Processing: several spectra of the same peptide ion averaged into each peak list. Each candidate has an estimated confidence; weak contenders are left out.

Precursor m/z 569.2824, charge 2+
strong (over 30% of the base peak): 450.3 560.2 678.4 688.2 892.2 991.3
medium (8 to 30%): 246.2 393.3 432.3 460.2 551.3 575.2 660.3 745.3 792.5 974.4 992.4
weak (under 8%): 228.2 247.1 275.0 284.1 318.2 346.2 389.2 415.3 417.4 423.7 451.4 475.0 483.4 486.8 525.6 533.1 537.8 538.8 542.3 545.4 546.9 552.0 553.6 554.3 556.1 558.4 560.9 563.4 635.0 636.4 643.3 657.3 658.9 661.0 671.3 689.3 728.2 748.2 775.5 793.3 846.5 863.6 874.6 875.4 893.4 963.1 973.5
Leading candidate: E[Glu->pyro-Glu]YANDIGFVK
Assignment confidence: 0.99
Could also be: none
PTMs: cyclisation to pyroglutamate on E1; Monoisotopic mass: 1136.5502 Da; Intensity explained: 75%; Backbone bonds with an ion: 7 of 9; Source protein: Small ribosomal subunit protein uS14 (rps29, O74329); Species: Schizosaccharomyces pombe
Peaks accounted for: 246.2 = y2 | 393.3 = y3 | 450.3 = y4 | 563.4 = y5 | 678.4 = y6 | 792.5 = y7 | 346.2 = b3 | 460.2 = b4 | 575.2 = b5 | 688.2 = b6 | 745.3 = b7 | 892.2 = b8 | 991.3 = b9 | 228.2 = y2-H2O | 545.4 = y5-H2O | 775.5 = y7-NH3 | 846.5 = y8-NH3 | 671.3 = b6-NH3 | 973.5 = b9-H2O | 974.4 = b9-NH3 | 318.2 = a3 | 660.3 = a6 or y6-H2O | 560.2 = parent-H2O 2+ | 451.4 = y4 isotope | 689.3 = b6 isotope | 992.4 = b9 isotope

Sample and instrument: Taxonomy: Schizosaccharomyces pombe. Fragmentation mode: CID. Fragment m/z values are accurate only to about 0.5.